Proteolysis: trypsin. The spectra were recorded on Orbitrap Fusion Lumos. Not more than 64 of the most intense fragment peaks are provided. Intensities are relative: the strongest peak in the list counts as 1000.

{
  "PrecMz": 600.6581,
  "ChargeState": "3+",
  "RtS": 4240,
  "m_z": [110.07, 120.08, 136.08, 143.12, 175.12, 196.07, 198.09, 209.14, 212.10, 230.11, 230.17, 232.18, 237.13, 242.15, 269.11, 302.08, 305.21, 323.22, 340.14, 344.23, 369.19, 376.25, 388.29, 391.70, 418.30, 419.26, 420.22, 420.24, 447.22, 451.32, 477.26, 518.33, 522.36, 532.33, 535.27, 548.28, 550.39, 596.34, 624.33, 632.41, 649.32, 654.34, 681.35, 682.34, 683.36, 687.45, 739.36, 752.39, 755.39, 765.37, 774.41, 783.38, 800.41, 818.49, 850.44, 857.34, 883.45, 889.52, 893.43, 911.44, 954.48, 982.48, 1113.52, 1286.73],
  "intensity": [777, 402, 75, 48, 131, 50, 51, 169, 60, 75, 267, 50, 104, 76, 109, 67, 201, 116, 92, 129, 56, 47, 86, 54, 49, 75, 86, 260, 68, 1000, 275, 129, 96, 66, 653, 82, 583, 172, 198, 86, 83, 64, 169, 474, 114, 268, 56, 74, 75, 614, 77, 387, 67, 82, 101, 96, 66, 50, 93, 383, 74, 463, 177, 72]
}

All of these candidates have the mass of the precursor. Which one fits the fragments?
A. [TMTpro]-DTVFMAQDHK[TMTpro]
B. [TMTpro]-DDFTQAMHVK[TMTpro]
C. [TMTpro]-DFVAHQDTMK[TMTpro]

Best fit: B
Count of matched b and y ions: 2 for A, 13 for B and 2 for C.

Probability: 99%
Fragment ions: 451.32 y1, 110.07 imm H, 535.27 b2, 765.37 b4-H2O, 550.39 y2, 682.34 b3, 982.48 b6, 120.08 imm F, 783.38 b4, 911.44 b5, 687.45 y3, 420.24 b1, 305.21 cleaved tag, 1113.52 b7, 209.14 int(HV-CO), 344.23 y3++, 269.11 int(MH), 237.13 int(HV), 893.43 b5-H2O, 340.14 int(AMH), 818.49 y4, 230.11 int(TQ), 755.39 a4, 954.48 a6, 883.45 a5, 654.34 a3, 212.10 int(TQ-H2O), 889.52 y5